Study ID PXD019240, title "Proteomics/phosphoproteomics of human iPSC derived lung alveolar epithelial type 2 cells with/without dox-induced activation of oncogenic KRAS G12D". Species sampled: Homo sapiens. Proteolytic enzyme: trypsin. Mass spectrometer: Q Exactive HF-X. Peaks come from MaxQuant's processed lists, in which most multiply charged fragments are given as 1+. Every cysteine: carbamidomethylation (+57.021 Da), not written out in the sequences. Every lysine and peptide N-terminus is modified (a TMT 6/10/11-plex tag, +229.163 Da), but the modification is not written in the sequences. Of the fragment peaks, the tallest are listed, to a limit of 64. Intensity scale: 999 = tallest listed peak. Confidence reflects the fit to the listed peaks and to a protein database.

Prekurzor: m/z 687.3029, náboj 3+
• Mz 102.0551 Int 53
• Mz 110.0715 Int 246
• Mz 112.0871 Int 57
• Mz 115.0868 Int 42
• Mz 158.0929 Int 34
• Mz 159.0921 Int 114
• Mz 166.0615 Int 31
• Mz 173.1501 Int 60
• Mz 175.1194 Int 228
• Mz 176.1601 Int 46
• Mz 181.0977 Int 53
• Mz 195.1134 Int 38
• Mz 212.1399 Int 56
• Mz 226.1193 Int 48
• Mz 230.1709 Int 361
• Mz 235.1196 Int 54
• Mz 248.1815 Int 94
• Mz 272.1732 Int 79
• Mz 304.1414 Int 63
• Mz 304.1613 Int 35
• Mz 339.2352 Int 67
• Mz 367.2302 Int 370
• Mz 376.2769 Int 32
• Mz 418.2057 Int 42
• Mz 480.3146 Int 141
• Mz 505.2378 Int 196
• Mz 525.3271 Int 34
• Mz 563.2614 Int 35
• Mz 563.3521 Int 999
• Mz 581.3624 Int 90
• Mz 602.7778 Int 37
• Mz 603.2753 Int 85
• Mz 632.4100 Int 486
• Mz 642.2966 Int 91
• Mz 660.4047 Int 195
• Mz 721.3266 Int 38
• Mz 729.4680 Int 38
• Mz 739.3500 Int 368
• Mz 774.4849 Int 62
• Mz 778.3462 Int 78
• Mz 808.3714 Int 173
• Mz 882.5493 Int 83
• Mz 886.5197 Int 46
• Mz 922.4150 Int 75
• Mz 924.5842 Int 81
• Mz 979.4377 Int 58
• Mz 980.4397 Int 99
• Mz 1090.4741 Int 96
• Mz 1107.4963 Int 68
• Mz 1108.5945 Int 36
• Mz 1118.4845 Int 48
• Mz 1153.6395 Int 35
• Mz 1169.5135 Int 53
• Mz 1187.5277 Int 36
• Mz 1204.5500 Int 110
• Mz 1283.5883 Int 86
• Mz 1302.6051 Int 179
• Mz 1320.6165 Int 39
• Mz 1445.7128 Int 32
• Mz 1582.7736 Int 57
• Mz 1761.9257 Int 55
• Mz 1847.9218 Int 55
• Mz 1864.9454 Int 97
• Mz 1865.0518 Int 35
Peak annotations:
y1: 175.12
y2: 304.16
y3: 418.21
y4: 505.24
y5: 642.30
y6: 739.35
b1: 367.23
b2: 480.31
b11 2+: 778.35
y1-NH3: 158.09
y7-H3PO4: 808.37
y8-H3PO4: 922.42
y9-H3PO4: 979.44
y10-H3PO4: 1107.50
y11-H3PO4: 1204.55
y11-H3PO4 2+: 602.78
b3-H3PO4: 563.35
b4-H3PO4: 660.40
a1: 339.24
int(PP): 195.11
int(PQ): 226.12
int(PH): 235.12
E immonium: 102.06
H immonium: 110.07
R-NH3 immonium: 112.09
tag ion: 230.17
Peptide: HLT(ph)PPQGNS(ph)PHSNER - high
Error: -0.4 ppm; Intensity explained: 60%; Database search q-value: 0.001; From protein: Protein Shroom3 (SHROOM3, Q8TF72); Location: 574-588; Taxon: Homo sapiens